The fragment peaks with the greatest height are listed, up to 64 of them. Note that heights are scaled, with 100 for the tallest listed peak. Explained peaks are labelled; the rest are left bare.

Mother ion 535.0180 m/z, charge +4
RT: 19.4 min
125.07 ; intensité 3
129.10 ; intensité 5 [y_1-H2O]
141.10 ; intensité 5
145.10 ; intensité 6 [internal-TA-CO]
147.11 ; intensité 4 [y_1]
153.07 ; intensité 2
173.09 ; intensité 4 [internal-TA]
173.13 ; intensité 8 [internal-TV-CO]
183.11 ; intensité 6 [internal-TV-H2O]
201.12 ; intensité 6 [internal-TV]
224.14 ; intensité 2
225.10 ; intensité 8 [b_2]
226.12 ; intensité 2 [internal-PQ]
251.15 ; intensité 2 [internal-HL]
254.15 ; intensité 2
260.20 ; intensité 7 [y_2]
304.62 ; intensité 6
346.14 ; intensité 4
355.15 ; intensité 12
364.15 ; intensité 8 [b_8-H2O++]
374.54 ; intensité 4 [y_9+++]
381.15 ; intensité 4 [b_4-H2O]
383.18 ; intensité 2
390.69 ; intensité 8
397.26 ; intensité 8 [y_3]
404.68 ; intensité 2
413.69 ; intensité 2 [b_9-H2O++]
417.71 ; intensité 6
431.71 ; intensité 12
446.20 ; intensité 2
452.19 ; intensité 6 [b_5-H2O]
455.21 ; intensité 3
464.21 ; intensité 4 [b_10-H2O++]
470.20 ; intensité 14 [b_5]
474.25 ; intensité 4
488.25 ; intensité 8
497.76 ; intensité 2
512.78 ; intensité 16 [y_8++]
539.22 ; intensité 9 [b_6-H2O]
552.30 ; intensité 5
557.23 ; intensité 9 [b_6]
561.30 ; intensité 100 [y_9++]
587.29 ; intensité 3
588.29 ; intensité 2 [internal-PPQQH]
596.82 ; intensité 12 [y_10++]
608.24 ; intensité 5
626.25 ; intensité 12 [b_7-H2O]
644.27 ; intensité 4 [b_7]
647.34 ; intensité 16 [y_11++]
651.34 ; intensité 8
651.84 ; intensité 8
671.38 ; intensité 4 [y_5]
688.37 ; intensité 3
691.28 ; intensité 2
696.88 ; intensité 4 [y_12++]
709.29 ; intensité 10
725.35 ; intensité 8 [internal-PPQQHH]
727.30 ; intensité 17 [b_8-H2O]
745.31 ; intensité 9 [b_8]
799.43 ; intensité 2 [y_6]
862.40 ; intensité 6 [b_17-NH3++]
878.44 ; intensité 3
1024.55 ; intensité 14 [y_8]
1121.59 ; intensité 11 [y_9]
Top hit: HSSSASSTVTAPPQQHHHLK
Est. probability: 99%
Other possibilities: -
Mods: none
Elemental formula: C90H141N31O30
Monoisotopic mass: 2136.0461 Da
Error: -1.5 ppm
Backbone bonds with an ion: 14 of 19
Precursor neutral mass: 2136.043 Da
Order not shown by the fragments: H1-S2, S3-A5, P13-Q14

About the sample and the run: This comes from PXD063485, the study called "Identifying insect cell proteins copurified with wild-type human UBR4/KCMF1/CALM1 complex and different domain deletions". Species of origin: Trichoplusia ni. Recorded for this sample: strain: High Five cells; material: purified recombinant human UBR4/KCMF1/CALM1 complex with copurified insect proteins; extract: HisTrap affinity and size-exclusion purification. Proteins were cut into peptides with trypsin. Spectra were acquired by HCD fragmentation; the instrument was Orbitrap Exploris 480.